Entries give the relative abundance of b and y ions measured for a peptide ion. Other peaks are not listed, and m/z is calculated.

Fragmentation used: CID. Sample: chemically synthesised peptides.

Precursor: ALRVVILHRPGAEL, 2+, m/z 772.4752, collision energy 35
332.182 [1] (y3)
341.230 [19] (b3)
383.271 [1] (b7++)
389.203 [1] (y4)
390.212 [1] (y7++)
440.298 [7] (b4)
451.800 [5] (b8++)
486.256 [38] (y5)
503.296 [1] (y9++)
529.851 [34] (b9++)
539.366 [9] (b5)
578.377 [1] (b10++)
602.364 [8] (y11++)
606.888 [10] (b11++)
642.357 [62] (y6)
642.407 [62] (b12++)
652.450 [16] (b6)
680.415 [16] (y12++)
706.928 [100] (b13++)
736.957 [10] (y13++)
765.535 [21] (b7)
779.416 [21] (y7)
892.500 [32] (y8)
902.593 [22] (b8)
1005.584 [31] (y9)
1058.695 [12] (b9)
1104.652 [23] (y10)
1155.747 [1] (b10)
1203.721 [49] (y11)
1359.822 [1] (y12)

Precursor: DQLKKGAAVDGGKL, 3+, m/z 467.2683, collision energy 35
132.102 [1] (y1)
159.113 [1] (y3++)
243.140 [4] (b4++)
244.093 [31] (b2)
245.137 [3] (y5++)
260.197 [3] (y2)
294.671 [3] (y6++)
307.187 [1] (b5++)
317.218 [2] (y3)
330.190 [1] (y7++)
357.177 [9] (b3)
365.708 [1] (y8++)
371.216 [2] (b7++)
374.240 [30] (y4)
394.219 [1] (y9++)
406.735 [3] (b8++)
456.269 [20] (b9++)
458.267 [8] (y10++)
485.272 [1] (b4)
489.267 [43] (y5)
513.783 [36] (b10++)
522.314 [13] (y11++)
542.293 [4] (b11++)
570.804 [16] (b12++)
578.856 [57] (y12++)
588.335 [16] (y6)
613.367 [4] (b5)
634.852 [100] (b13++)
642.885 [1] (y13++)
659.372 [6] (y7)
670.388 [5] (b6)
730.409 [1] (y8)
741.425 [3] (b7)
787.431 [4] (y9)
812.462 [3] (b8)
911.531 [2] (b9)
915.526 [3] (y10)
1026.558 [2] (b10)
1043.621 [1] (y11)
1083.579 [1] (b11)
1140.601 [1] (b12)

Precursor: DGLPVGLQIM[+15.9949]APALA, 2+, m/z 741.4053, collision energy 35
274.176 [1] (y3)
286.140 [3] (b3)
371.229 [21] (y4)
383.193 [2] (b4)
442.266 [22] (y5)
482.261 [15] (b5)
539.282 [13] (b6)
589.301 [28] (y6)
652.366 [100] (b7)
702.385 [32] (y7)
780.425 [24] (b8)
830.444 [26] (y8)
893.509 [13] (b9)
943.528 [5] (y9)
1000.550 [9] (y10)
1040.544 [16] (b10)
1099.618 [3] (y11)
1111.582 [36] (b11)
1196.671 [12] (y12)
1208.634 [2] (b12)
1279.672 [30] (b13)

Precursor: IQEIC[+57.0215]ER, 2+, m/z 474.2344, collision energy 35
175.119 [1] (y1)
242.150 [32] (b2)
289.142 [1] (y4++)
304.162 [2] (y2)
353.663 [1] (y5++)
371.193 [14] (b3)
417.692 [12] (y6++)
464.192 [12] (y3)
484.277 [2] (b4)
577.276 [20] (y4)
644.307 [1] (b5)
706.319 [100] (y5)
773.350 [1] (b6)
834.377 [5] (y6)

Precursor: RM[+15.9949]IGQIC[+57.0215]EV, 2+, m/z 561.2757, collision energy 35
247.129 [6] (y2)
301.658 [1] (b5++)
304.144 [4] (b2)
358.200 [4] (b6++)
407.159 [40] (y3)
417.228 [11] (b3)
438.215 [10] (b7++)
474.249 [4] (b4)
502.736 [100] (b8++)
520.244 [17] (y4)
602.308 [26] (b5)
648.302 [2] (y5)
705.324 [8] (y6)
715.392 [67] (b6)
818.408 [4] (y7)
875.423 [32] (b7)
965.443 [1] (y8)
1004.465 [5] (b8)

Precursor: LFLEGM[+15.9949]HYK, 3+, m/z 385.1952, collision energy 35
147.113 [6] (y1)
224.121 [1] (y3++)
261.160 [21] (b2)
310.176 [4] (y2)
326.150 [7] (y5++)
374.244 [4] (b3)
390.671 [1] (y6++)
422.705 [92] (b7++)
447.213 [100] (y7++)
447.235 [100] (y3)
503.286 [3] (b4)
520.747 [56] (y8++)
560.308 [3] (b5)
594.270 [1] (y4)
651.292 [2] (y5)
780.334 [1] (y6)